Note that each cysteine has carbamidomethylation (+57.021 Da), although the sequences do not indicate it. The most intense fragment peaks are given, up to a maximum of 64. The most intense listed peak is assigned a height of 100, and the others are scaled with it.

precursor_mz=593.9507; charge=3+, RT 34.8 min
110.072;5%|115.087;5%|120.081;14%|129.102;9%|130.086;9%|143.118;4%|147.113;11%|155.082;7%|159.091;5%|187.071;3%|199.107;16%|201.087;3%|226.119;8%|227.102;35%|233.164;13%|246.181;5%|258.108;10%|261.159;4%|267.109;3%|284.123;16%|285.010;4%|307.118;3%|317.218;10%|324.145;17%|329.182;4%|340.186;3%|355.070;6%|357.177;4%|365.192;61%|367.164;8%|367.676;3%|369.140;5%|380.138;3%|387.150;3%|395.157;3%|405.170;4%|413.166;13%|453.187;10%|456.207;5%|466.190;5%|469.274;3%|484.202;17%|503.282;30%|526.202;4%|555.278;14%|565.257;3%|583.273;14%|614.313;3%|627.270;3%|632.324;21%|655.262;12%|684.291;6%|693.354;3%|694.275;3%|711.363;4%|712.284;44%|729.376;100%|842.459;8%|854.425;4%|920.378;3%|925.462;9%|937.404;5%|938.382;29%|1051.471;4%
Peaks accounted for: 147.113 [y1 +K]; 246.181 [y2 +V]; 317.218 [y3 +A]; 503.282 [y5 +GE]; 632.324 [y6 +E]; 729.376 [y7 +P]; 365.192 [y7(2+)]; 842.459 [y8 +L]; 324.145 [b2 +WH]; 453.187 [b3 +E]; 655.262 [b5 +MA]; 712.284 [b6 +G]; 405.170 [b7(2+) +P]; 938.382 [b8 +Q(deam)]; 1051.471 [b9 +L]; 129.102 [y1-H2O]; 130.086 [y1-NH3]; 614.313 [y6-H2O]; 711.363 [y7-H2O]; 694.275 [b6-H2O]; 920.378 [b8-H2O]; 627.270 [a5]; 684.291 [a6]; 155.082 [internal GP]; 187.071 [internal EG]; 199.107 [internal PQ(deam)-CO]; 201.087 [internal EA]; 226.119 [internal AGP]; 227.102 [internal PQ(deam)]; 258.108 [internal GEA]; 267.109 [internal HE]; 284.123 [internal GPQ(deam)]; 340.186 [internal PQ(deam)L]; 357.177 [internal GEAV]; 387.150 [internal EGEA]; 413.166 [internal PEGE]; 484.202 [internal PEGEA]; 583.273 [internal PEGEAV]; 110.072 [imm H]; 159.091 [imm W]
First choice: WHEMAGPQ(deam)LPEGEAVK - high, 99%
Modifications: deamidation on Q8
Molecular formula: C79H118N20O25S
Calculated mass: 1778.8298 Da
Precursor mass error: +0.3 ppm
Protein match: Mesoderm induction early response protein 2 (MIER2, Q8N344)
Location: 250-265
Taxon: Homo sapiens
Order taken from the database: W1-H2, M4-A5, G12-E13

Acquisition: Sampled organism(s): Homo sapiens. Digestion of the proteins employed trypsin. Peptides were fragmented with HCD.